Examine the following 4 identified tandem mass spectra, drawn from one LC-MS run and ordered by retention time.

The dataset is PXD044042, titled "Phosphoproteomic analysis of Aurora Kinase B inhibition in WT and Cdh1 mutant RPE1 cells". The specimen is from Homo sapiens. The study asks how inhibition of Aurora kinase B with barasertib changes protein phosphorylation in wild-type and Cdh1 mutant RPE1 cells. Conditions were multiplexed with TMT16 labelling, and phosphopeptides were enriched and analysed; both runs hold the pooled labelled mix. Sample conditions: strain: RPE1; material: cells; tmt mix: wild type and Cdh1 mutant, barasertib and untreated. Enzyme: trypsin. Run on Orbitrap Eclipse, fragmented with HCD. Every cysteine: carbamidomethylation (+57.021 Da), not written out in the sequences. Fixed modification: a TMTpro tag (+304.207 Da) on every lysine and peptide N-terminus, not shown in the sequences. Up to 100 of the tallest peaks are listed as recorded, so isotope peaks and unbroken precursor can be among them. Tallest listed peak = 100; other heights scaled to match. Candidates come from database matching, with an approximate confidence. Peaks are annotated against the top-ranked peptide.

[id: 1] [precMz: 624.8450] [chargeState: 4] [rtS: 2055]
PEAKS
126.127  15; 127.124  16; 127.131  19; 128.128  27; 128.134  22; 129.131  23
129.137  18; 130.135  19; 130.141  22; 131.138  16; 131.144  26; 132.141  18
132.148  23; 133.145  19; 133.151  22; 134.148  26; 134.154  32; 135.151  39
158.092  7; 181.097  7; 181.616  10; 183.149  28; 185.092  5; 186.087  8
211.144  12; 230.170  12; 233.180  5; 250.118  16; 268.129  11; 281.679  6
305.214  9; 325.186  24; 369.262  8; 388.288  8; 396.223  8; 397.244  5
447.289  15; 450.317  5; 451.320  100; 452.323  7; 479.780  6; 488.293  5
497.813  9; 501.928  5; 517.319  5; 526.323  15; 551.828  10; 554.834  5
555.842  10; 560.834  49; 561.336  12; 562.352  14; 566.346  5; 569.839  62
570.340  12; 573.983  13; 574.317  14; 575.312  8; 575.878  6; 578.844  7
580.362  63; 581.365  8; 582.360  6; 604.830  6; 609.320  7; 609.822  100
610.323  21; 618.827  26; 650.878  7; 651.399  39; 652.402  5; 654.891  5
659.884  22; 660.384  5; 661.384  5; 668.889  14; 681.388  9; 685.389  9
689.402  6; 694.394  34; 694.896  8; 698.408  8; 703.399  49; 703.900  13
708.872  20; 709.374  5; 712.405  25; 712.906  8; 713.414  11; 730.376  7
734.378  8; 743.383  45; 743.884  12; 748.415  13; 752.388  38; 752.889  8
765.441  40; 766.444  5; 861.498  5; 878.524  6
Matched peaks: y1+ +K (451.320) | y2+ +E (580.362) | y3+ +A (651.399) | y4+ +N (765.441) | y5+ +L (878.524) | y6++ +P (488.293) | b1++ +K (369.262) | b5++ (575.312) | b6++ +S (618.827) | y2-H2O+ (562.352) | y2-H2O++ (281.679) | y4-NH3+ (748.415) | y5-NH3+ (861.498) | y6-NH3++ (479.780) | b3-H3PO4++ (447.289) | b4-H3PO4++ (497.813) | b5-H3PO4++ (526.323) | b6-H3PO4++ (569.839) | b6-H2O++ (609.822) | b8-H3PO4++ (668.889) | b8-H2O++ (708.872) | b9-H3PO4++ (712.405) | b9-H2O++ (752.388) | internal NA-CO (158.092) | internal PL-CO (183.149) | internal SP (185.092) | internal NA (186.087) | internal PL (211.144) | internal PLN (325.186) | internal PLNA (396.223) | internal PTSPLN (610.323) | whole tag (305.214) | reporter (126.127) | reporter (127.124) | reporter (127.131) | reporter (128.128) | reporter (128.134) | reporter (129.131) | reporter (129.137) | reporter (130.135) | reporter (130.141) | reporter (131.138) | reporter (131.144) | reporter (132.141) | reporter (132.148) | reporter (133.145) | reporter (133.151) | reporter (134.148) | reporter (134.154) | reporter (135.151) | y1+ isotope (452.323) | b6-H3PO4++ isotope (570.340) | y2+ isotope (581.365) | y3+ isotope (652.402) | b8-H2O++ isotope (709.374) | b9-H3PO4++ isotope (712.906) | b9-H3PO4++ 2nd isotope (713.414) | b9-H2O++ isotope (752.889) | y4+ isotope (766.444)
Peptide matches:
1. KSS(ph)TGSPTSPLNAEK, probability 0.85
2. KS(ph)STGSPTSPLNAEK, probability 0.15
Too few site-determining ions to place the modification firmly.
Share of listed intensity explained: 71%
Order not shown by the fragments: S2-G5, P7-S9

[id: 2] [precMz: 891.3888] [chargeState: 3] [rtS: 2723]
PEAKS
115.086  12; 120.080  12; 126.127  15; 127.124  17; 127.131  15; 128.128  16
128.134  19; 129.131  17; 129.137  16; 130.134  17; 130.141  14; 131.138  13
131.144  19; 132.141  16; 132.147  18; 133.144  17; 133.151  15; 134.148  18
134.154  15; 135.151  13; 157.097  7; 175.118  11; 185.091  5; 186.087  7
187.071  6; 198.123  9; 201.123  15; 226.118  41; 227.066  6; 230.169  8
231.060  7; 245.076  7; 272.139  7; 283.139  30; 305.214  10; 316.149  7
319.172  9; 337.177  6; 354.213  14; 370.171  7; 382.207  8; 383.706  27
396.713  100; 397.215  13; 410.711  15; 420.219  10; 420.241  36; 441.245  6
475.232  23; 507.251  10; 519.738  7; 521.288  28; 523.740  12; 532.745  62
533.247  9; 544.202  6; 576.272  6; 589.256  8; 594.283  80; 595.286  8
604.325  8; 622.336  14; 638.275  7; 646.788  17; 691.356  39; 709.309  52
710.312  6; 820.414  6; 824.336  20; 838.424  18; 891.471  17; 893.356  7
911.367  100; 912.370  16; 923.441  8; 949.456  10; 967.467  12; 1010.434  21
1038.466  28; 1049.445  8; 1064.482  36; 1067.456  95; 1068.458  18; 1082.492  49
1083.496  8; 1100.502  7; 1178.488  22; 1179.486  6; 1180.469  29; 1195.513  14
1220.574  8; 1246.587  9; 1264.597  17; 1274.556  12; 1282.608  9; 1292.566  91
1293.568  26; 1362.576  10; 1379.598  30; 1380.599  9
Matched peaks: y1+ +R (175.118) | y3+ +GS (319.172) | y4+ +T (420.219) | y5+ +S (507.251) | y6+ +S (594.283) | y7+ +D (709.309) | y8+ +D (824.336) | y9+ +S (911.367) | y10+ +V (1010.434) | y11+ +G (1067.456) | y12+ +Q (1195.513) | y13+ +P (1292.566) | y13++ (646.788) | y14+ +S (1379.598) | b1+ +D (420.241) | b2+ +T (521.288) | b3+ +T (622.336) | b7+ (1180.469) | y6-H2O+ (576.272) | y9-H2O+ (893.356) | y11-H2O+ (1049.445) | y12-NH3+ (1178.488) | y12-H2O++ (589.256) | y13-H2O+ (1274.556) | y13-NH3++ (638.275) | b3-H2O+ (604.325) | b4-H3PO4+ (691.356) | b5-H3PO4+ (838.424) | b6-H3PO4+ (967.467) | b7-H3PO4+ (1082.492) | b9-H3PO4+ (1282.608) | b9-H2O+ (1362.576) | internal GV (157.097) | internal SP (185.091) | internal QG (186.087) | internal PQ-CO (198.123) | internal IS (201.123) | internal PQ (226.118) | internal ED-H2O (227.066) | internal DD (231.060) | internal ED (245.076) | internal PQG (283.139) | internal DIS (316.149) | internal SPQG (370.171) | internal PQGV (382.207) | F immonium (120.080) | whole tag (305.214) | reporter (126.127) | reporter (127.124) | reporter (127.131) | reporter (128.128) | reporter (128.134) | reporter (129.131) | reporter (129.137) | reporter (130.134) | reporter (130.141) | reporter (131.138) | reporter (131.144) | reporter (132.141) | reporter (132.147) | reporter (133.144) | reporter (133.151) | reporter (134.148) | reporter (134.154) | reporter (135.151) | y6+ isotope (595.286) | y7+ isotope (710.312) | y9+ isotope (912.370) | y11+ isotope (1068.458) | b7-H3PO4+ isotope (1083.496) | y12-NH3+ isotope (1179.486) | y13+ isotope (1293.568) | y14+ isotope (1380.599)
Peptide matches:
1. DTTS(ph)FEDISPQGVSDDSSTGSR, probability 0.98
Share of listed intensity explained: 75%
Order not shown by the fragments: S4-D7, G20-S21

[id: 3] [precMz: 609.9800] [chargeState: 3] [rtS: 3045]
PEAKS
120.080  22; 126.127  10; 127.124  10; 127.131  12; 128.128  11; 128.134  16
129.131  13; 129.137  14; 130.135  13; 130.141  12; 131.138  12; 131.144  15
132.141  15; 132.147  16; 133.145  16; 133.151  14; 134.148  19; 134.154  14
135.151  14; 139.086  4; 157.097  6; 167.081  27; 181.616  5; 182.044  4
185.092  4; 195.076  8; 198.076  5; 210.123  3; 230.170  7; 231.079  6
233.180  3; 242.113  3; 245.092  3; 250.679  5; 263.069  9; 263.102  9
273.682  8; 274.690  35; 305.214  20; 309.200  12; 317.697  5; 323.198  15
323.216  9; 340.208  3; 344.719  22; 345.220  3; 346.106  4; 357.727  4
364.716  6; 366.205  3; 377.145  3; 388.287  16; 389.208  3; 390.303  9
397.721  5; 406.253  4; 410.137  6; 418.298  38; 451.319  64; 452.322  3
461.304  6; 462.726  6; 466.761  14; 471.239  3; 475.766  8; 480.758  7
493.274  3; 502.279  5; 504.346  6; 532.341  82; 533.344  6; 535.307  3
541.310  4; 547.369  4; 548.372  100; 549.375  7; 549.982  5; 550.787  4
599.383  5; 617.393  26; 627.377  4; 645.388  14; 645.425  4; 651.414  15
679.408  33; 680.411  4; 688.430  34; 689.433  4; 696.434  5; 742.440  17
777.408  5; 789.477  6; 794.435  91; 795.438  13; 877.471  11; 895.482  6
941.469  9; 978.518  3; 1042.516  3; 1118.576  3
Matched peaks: y1+ +K (451.319) | y2+ +P (548.372) | y2++ (274.690) | b1+ +L (418.298) | b2+ +N (532.341) | b3+ +F (679.408) | b4+ +D (794.435) | b5+ +M(ox) (941.469) | b6+ +T (1042.516) | y3-H3PO4+ (617.393) | y3-H3PO4++ (309.200) | y4-H3PO4+ (688.430) | y4-H3PO4++ (344.719) | y5-H3PO4+ (789.477) | b4-NH3+ (777.408) | b5-CH4SO+ (877.471) | b6-CH4SO+ (978.518) | a1+ (390.303) | a2+ (504.346) | a3+ (651.414) | internal DM(ox) (263.069) | internal FD (263.102) | internal NFD (377.145) | internal FDM(ox) (410.137) | F immonium (120.080) | whole tag (305.214) | reporter (126.127) | reporter (127.124) | reporter (127.131) | reporter (128.128) | reporter (128.134) | reporter (129.131) | reporter (129.137) | reporter (130.135) | reporter (130.141) | reporter (131.138) | reporter (131.144) | reporter (132.141) | reporter (132.147) | reporter (133.145) | reporter (133.151) | reporter (134.148) | reporter (134.154) | reporter (135.151) | y4-H3PO4++ isotope (345.220) | y1+ isotope (452.322) | b2+ isotope (533.344) | y2+ isotope (549.375) | b3+ isotope (680.411) | y4-H3PO4+ isotope (689.433) | b4+ isotope (795.438)
Peptide matches:
1. LNFDM(ox)TAS(ph)PK, probability 0.99
Share of listed intensity explained: 76%
Order not shown by the fragments: A7-S8

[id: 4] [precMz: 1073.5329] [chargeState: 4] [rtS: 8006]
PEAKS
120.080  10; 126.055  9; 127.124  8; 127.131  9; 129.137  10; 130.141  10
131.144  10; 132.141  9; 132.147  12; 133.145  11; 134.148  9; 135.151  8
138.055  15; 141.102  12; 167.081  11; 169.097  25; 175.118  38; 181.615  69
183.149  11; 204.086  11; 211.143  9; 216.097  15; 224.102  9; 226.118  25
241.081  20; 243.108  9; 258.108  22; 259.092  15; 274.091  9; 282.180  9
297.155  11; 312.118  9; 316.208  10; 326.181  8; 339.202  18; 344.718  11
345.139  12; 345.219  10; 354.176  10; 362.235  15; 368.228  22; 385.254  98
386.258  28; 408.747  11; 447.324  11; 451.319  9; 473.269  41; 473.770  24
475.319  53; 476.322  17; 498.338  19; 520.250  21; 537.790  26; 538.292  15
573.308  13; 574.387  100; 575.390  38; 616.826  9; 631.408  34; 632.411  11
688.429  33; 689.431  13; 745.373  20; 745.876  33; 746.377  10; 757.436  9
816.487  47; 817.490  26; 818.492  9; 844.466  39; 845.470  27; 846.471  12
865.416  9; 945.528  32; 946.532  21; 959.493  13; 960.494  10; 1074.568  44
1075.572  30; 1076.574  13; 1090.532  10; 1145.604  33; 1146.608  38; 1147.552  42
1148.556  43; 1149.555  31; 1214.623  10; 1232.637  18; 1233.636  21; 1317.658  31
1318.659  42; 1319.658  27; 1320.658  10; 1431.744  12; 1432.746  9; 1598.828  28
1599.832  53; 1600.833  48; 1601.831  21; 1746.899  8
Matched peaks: y1+ +R (175.118) | y3+ +PL (385.254) | y4+ +I (498.338) | y6+ +CV (757.436) | y7+ +S (844.466) | y8+ +D (959.493) | y9+ +M (1090.532) | y10+ +G (1147.552) | y12+ +GI (1317.658) | y15+ +PAL (1598.828) | b1+ +G (362.235) | b2+ +L (475.319) | b3+ +V (574.387) | b4+ +G (631.408) | b5+ +G (688.429) | b6+ +Q (816.487) | b7+ +E (945.528) | b9+ +EA (1145.604) | b10+ +S (1232.637) | y3-NH3+ (368.228) | b10-H2O+ (1214.623) | a2+ (447.324) | internal PA-CO (141.102) | internal PA (169.097) | internal LP-CO (183.149) | internal LP (211.143) | internal SQ (216.097) | internal PAG (226.118) | internal EE-H2O (241.081) | internal GGQ (243.108) | internal QE (258.108) | internal EE (259.092) | internal LPA (282.180) | internal PAGA (297.155) | internal AGLP (339.202) | internal SQE (345.139) | internal PAGAG (354.176) | F immonium (120.080) | reporter (127.124) | reporter (127.131) | reporter (129.137) | reporter (130.141) | reporter (131.144) | reporter (132.141) | reporter (132.147) | reporter (133.145) | reporter (134.148) | reporter (135.151) | y3+ isotope (386.258) | b2+ isotope (476.322) | b3+ isotope (575.390) | b4+ isotope (632.411) | b5+ isotope (689.431) | b6+ isotope (817.490) | b6+ 2nd isotope (818.492) | y7+ isotope (845.470) | y7+ 2nd isotope (846.471) | b7+ isotope (946.532) | y8+ isotope (960.494) | b9+ isotope (1146.608) | y10+ isotope (1148.556) | y10+ 2nd isotope (1149.555) | b10+ isotope (1233.636) | y12+ isotope (1318.659) | y12+ 2nd isotope (1319.658) | y12+ 3rd isotope (1320.658) | y15+ isotope (1599.832) | y15+ 2nd isotope (1600.833) | y15+ 3rd isotope (1601.831)
Peptide matches:
1. GLVGGQEEASQEAGLPAGAGPS(ph)PTFPALGIGMDSCVIPLR, probability 0.85
2. GLVGGQEEASQEAGLPAGAGPSPT(ph)FPALGIGMDSCVIPLR, probability 0.15
Too few site-determining ions to place the modification firmly.
Share of listed intensity explained: 75%
Order not shown by the fragments: E8-A9, Q11-F25, P26-L28, G29-I30, C35-V36, P38-L39